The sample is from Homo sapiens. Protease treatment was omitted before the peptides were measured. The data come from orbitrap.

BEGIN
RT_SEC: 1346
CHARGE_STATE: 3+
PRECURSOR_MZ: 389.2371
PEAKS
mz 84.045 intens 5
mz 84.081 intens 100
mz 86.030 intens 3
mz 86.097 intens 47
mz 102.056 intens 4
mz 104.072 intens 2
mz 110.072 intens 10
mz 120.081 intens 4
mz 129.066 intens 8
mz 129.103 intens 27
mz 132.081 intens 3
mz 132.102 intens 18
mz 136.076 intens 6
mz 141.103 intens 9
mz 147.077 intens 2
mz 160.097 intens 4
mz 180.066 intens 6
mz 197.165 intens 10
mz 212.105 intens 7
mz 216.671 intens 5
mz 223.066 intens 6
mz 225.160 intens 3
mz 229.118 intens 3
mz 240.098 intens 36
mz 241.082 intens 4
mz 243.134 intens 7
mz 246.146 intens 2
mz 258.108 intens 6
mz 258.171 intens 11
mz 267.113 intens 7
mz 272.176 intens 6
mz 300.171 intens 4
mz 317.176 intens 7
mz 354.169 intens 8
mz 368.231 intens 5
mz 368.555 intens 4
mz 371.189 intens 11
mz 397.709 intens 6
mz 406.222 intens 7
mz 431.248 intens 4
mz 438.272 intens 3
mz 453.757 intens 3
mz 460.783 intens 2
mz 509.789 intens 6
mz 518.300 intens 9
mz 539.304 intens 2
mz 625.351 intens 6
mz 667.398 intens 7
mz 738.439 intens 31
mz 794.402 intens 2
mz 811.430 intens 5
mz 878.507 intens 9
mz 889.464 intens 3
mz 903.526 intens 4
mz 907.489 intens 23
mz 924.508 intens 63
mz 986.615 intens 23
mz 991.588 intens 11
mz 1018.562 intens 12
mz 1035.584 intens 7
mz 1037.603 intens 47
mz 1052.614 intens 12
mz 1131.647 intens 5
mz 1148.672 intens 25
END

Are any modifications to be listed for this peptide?
No, none.

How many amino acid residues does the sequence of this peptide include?
9 residues in total.

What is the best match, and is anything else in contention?
KLWAKRHNI 99%

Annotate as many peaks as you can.
132.102  y1
246.146  y2
539.304  y4
667.398  y5
738.439  y6
1037.603  y8
460.783  b7++
229.118  y2-NH3
907.489  y7-NH3
225.160  b2-NH3
903.526  b7-NH3
84.081  imm K-NH3
86.097  imm L/I
110.072  imm H

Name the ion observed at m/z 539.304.
m/z 539.304 corresponds to y4, i.e. the last 4 residues (RHNI), charge 1+.

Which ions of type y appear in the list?
y1, y2, y4, y5, y6 and y8.

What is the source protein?
Poly(A) polymerase alpha (PAPOLA, P51003), residues 228 to 236.